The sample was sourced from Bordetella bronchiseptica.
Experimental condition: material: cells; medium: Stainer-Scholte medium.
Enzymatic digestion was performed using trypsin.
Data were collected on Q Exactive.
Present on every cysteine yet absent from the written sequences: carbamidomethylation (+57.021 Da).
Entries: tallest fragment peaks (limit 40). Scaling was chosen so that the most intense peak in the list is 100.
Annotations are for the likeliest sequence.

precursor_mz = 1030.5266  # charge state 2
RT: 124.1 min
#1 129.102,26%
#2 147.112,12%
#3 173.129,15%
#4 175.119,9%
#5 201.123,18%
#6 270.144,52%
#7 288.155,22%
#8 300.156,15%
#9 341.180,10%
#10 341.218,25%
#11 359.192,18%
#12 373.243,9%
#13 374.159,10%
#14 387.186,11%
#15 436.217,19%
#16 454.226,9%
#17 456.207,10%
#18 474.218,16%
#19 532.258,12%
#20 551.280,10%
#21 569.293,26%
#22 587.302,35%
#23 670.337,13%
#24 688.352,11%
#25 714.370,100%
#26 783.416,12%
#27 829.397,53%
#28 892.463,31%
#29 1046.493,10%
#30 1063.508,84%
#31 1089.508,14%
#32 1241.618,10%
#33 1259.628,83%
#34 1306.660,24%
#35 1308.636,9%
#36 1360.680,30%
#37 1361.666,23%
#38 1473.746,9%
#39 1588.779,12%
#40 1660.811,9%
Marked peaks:
147.112,y1
341.218,y3
714.370,y6
829.397,y7
1063.508,y9
532.258,y9(2+)
1259.628,y11
1360.680,y12
1588.779,y14
201.123,b2
288.155,b3
587.302,b6
129.102,y1-18
270.144,b3-18
569.293,b6-18
783.416,b8-18
173.129,a2
300.156,int(IAD)
359.192,int(SSIA)
374.159,int(GCR)
387.186,int(SIAD)
Peptide: ISSIADITPVPHN(deam)GCRPPK
Chance of being right: 95%
Alternatives: none in contention
Monoisotopic mass: 2059.0521 Da
Mass error: -6.5 ppm
Share of listed intensity explained: 72%
Cleavages seen: 11 of 18
Protein: Small ribosomal subunit protein uS11 (rpsK, Q7WR99)
Location: 111-129
Species: Bordetella bronchiseptica
Observed mass: 2059.039 Da
Order not shown by the fragments: I1-S2, I4-A5, P9-V10, P11-H12, G14-R16